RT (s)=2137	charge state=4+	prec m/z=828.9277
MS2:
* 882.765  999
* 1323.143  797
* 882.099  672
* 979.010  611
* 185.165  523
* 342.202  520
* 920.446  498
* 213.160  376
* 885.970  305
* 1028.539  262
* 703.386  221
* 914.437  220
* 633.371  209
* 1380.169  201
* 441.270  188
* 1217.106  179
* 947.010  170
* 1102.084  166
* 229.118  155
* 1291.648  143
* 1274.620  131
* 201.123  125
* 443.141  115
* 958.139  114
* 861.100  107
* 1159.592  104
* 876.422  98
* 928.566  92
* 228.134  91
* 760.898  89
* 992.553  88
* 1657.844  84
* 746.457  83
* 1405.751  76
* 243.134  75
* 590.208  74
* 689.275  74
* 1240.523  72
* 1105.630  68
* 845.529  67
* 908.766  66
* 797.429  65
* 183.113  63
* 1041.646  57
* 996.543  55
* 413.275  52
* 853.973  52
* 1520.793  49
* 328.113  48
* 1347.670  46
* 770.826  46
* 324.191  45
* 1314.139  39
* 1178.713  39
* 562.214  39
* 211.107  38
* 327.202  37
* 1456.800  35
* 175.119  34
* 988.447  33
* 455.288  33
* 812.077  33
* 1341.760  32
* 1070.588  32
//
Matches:
  VIEVINPDDDFVWIHDYHLM[+15.9949]VLPTFLR	very high, 99%
PTMs: oxidation on M20 | Formula: C156H230N36O42S | Calculated monoisotopic mass: 3311.6689 Da | Precursor mass error: +3.9 ppm | Explained intensity: 72% | Protein match: Probable alpha,alpha-trehalose-phosphate synthase [UDP-forming] 7 (TPS7, Q9LMI0)
What each peak is: 175.119 is y1; 633.371 is y5; 746.457 is y6; 845.529 is y7; 992.553 is y8; 703.386 is y11 2+; 1520.793 is y12; 760.898 is y12 2+; 1657.844 is y13; 885.970 is y14 2+; 979.010 is y15 2+; 1028.539 is y16 2+; 1102.084 is y17 2+; 1159.592 is y18 2+; 1217.106 is y19 2+; 1274.620 is y20 2+; 1323.143 is y21 2+; 1380.169 is y22 2+; 920.446 is y22 3+; 958.139 is y23 3+; 213.160 is b2; 342.202 is b3; 441.270 is b4; 928.566 is y8-CH4SO; 1041.646 is y9-CH4SO; 1341.760 is y11-CH4SO; 1456.800 is y12-CH4SO; 853.973 is y14-CH4SO 2+; 947.010 is y15-CH4SO 2+; 996.543 is y16-CH4SO 2+; 1314.139 is y21-H2O 2+; 324.191 is b3-H2O; 185.165 is a2; 413.275 is a4; 201.123 is int EV-CO; 211.107 is int EV-H2O; 228.134 is int IN; 229.118 is int EV; 243.134 is int IE; 327.202 is int VIN; 328.113 is int PDD; 443.141 is int PDDD; 455.288 is int IEVI; 590.208 is int PDDDF; 689.275 is int PDDDFV

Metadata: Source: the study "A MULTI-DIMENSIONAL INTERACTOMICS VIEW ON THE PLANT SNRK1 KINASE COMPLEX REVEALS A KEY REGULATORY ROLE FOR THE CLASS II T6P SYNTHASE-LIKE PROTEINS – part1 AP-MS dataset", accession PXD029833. In terms of species, the sample is from Arabidopsis thaliana. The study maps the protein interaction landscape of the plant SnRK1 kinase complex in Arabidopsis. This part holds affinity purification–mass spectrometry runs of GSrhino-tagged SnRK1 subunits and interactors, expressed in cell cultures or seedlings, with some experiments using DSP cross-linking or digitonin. The proteins had been digested by trypsin.